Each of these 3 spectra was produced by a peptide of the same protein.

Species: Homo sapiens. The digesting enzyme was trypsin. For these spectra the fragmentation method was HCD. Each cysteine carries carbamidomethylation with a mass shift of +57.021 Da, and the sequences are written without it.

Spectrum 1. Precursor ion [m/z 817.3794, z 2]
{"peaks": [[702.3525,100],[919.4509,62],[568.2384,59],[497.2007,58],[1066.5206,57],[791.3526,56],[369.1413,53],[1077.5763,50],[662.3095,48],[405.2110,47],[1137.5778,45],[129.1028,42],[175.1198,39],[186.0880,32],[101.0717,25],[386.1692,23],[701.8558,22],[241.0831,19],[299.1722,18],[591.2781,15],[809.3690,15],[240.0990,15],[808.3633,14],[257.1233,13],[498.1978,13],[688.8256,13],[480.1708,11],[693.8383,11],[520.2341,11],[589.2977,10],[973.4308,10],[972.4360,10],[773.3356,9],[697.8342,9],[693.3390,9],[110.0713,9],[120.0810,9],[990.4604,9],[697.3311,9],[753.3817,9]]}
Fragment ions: 175.1198: y1 +R; 405.2110: y3 +TE; 520.2341: y4 +D; 591.2781: y5 +A; 662.3095: y6 +A; 791.3526: y7 +E; 919.4509: y8 +K; 1066.5206: y9 +F; 241.0831: b2 +[Gln->pyro-Glu]-QE; 369.1413: b3 +Q; 497.2007: b4 +Q; 568.2384: b5 +A; 972.4360: b8 +FKE; 688.8256: y12-NH3++; 480.1708: b4-NH3; 257.1233: internal-QQ; 386.1692: internal-EQQ; 101.0717: Imm-Q; 120.0810: Imm-F; 973.4308: b8 13C
Sequence: [Gln->pyro-Glu]-QEQQAFKEAADTER
Posterior probability: 99%

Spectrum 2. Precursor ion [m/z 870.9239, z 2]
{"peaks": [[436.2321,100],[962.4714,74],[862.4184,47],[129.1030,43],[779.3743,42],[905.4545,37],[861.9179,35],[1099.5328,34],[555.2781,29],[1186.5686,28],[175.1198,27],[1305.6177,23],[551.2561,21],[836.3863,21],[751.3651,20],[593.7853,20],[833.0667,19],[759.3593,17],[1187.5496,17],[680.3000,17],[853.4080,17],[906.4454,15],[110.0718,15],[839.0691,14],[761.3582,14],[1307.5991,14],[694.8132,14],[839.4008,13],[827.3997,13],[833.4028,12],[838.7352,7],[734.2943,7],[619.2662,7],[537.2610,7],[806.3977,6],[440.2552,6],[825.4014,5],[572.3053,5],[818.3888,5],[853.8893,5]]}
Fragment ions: 175.1198: y1 +R; 436.2321: y4 +GGF; 551.2561: y5 +D; 680.3000: y6 +E; 905.4545: y8 +PK; 962.4714: y9 +G; 1099.5328: y10 +H; 1186.5686: y11 +S; 593.7853: y11++; 694.8132: y13++ +SD; 440.2552: b4; 555.2781: b5 +D; 779.3743: b7 +SH; 836.3863: b8 +G; 1305.6177: b12; 806.3977: y15-H2O++; 537.2610: b5-H2O; 761.3582: b7-H2O; 818.3888: b8-H2O; 861.9179: p-H2O++; 862.4184: p-NH3++; 110.0718: Imm-H
Sequence: [Gln->pyro-Glu]-QLKSDSHGPKEDGGFR
Posterior probability: 99%

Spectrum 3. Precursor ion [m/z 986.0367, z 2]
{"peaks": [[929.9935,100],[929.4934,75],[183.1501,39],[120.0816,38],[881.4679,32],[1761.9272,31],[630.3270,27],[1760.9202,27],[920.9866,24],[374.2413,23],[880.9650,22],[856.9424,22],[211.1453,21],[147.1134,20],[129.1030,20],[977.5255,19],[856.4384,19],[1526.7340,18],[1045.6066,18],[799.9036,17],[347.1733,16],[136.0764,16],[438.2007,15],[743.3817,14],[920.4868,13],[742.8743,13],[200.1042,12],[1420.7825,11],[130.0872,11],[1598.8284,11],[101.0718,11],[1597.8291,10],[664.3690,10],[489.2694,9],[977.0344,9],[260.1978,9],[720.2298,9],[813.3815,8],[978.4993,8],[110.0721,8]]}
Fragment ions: 147.1134: y1 +K; 260.1978: y2 +L; 374.2413: y3 +N; 489.2694: y4 +D; 1045.6066: y9; 1420.7825: y12 +FLD; 1760.9202: y15 +PQD; 880.9650: y15++; 929.4934: y16++ +P; 211.1453: b2 +LP; 1597.8291: b14; 856.4384: b15++ +N; 129.1030: y1-H2O; 130.0872: y1-NH3; 920.4868: y16-H2O++; 920.9866: y16-NH3++; 183.1501: a2; 977.0344: p-H2O++; 977.5255: p-NH3++; 438.2007: internal-PPQD; 101.0718: Imm-Q; 120.0816: Imm-F; 856.9424: b15++ 13C; 881.4679: y15++ 13C; 929.9935: y16++ 13C; 1598.8284: b14 13C; 1761.9272: y15 13C
Sequence: LPPQDFLDRLSSLDNLK
Posterior probability: 99%

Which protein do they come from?
Cytoskeleton-associated protein 4 (CKAP4, Q07065).

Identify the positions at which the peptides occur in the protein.
QEQQAFKEAADTER (333-346), QLKSDSHGPKEDGGFR (379-394), LPPQDFLDRLSSLDNLK (524-540).

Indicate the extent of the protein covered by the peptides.
Of the 602 residues in the protein, the peptides cover 47, or 8%.